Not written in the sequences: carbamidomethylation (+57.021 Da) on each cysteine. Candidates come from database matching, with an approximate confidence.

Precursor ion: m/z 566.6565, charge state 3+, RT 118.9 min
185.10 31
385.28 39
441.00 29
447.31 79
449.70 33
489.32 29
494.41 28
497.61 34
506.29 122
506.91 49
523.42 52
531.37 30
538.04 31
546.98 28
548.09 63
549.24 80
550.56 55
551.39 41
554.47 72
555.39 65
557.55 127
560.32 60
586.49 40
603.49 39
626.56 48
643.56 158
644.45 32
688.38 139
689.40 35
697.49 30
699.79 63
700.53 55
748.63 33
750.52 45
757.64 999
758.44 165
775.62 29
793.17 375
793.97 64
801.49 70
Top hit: IADINALADKLISQGR
Match probability: 99%
Modified residues: none; Elemental formula: C73H128N22O24; Calculated mass: 1696.9472 Da; Intensity explained: 52%; Backbone bonds with an ion: 8 of 15; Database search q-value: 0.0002; Neutral mass: 1696.948 Da; Order not fixed by the main ion series: D3-I4, A6-L7, A8-D9, K10-L11, S13-R16
Fragment assignments:
185.10 → b2
447.31 → y4
494.41 → y9++
560.32 → y5
586.49 → y11++
626.56 → b12++
643.56 → y12++
757.64 → y14++
793.17 → y15++
801.49 → y7

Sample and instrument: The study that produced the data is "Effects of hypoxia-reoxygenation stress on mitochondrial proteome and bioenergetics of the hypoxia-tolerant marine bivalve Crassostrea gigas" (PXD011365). Sample species: Magallana gigas. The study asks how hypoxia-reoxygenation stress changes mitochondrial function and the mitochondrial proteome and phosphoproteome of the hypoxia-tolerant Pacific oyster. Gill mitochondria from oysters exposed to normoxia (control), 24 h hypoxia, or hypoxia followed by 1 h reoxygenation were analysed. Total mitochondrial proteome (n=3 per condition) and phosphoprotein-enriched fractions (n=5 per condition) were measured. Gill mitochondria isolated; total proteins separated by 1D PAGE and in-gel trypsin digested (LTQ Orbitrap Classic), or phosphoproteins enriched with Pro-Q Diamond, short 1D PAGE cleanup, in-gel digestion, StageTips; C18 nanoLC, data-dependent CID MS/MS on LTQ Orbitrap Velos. Sample details: material: gill mitochondria; extract: phosphoprotein-enriched mitochondrial proteins. enzyme=trypsin. Fragmentation = CID. Fragment masses are of low resolution, good to about 0.5 m/z.